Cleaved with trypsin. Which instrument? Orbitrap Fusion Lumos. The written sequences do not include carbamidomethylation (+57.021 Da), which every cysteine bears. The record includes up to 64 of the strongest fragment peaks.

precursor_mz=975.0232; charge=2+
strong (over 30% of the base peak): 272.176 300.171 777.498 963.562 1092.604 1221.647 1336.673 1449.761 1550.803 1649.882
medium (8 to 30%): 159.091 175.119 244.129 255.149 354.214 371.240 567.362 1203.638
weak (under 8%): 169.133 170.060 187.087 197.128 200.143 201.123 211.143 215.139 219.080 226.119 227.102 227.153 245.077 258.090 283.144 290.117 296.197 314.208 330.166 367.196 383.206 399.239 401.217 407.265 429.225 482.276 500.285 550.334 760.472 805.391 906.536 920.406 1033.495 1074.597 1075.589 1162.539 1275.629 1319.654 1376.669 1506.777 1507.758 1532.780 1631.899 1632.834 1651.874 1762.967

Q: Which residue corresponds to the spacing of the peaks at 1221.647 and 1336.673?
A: It works out to 115.026, which fits aspartate (D) (residue mass 115.027).

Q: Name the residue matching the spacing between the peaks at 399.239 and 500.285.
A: The step is 101.046; threonine (T) has residue mass 101.048 and matches it.

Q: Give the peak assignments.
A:
175.119  y1 +R
371.240  y3 +PV
567.362  y5 +PV
777.498  y7 +PL
906.536  y8 +E
963.562  y9 +G
1092.604  y10 +E
1221.647  y11 +E
1336.673  y12 +D
1449.761  y13 +L
1550.803  y14 +T
1649.882  y15 +V
1762.967  y16 +L
300.171  b2 +WL
399.239  b3 +V
500.285  b4 +T
354.214  y3-NH3
550.334  y5-NH3
760.472  y7-NH3
1074.597  y10-H2O
1203.638  y11-H2O
1319.654  y12-NH3
1632.834  y15-NH3
272.176  a2
169.133  internal-PV-CO
197.128  internal-PV
201.123  internal-VT
211.143  internal-PL
215.139  internal-TL
227.102  internal-EP
245.077  internal-DE
296.197  internal-VPV
314.208  internal-LVT
330.166  internal-TLD
407.265  internal-PLPV
159.091  W immonium

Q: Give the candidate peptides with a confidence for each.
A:
* WLVTLDEEGEPLPVPVR 98%